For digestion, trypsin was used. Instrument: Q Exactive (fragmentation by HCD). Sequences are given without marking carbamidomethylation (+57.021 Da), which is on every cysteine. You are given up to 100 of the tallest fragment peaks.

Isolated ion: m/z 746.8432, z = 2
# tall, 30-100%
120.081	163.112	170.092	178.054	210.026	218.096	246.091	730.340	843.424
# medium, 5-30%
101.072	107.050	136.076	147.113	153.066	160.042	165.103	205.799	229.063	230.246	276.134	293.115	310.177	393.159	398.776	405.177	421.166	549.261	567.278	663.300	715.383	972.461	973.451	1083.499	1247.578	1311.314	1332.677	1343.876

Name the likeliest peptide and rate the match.
NMFQEIYEQYK
Probability correct: 0.99

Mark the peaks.
101.072 Imm-Q, 120.081 Imm-F, 136.076 Imm-Y, 147.113 y1, 218.096 a2, 229.063 b2-17, 246.091 b2, 276.134 int FQ, 293.115 int YE, 310.177 y2, 393.159 b3, 405.177 int FQE, 549.261 y4-18, 567.278 y4, 730.340 y5, 843.424 y6, 972.461 y7, 1083.499 y8-17

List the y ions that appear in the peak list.
y1, y2, y4, y5, y6 and y7.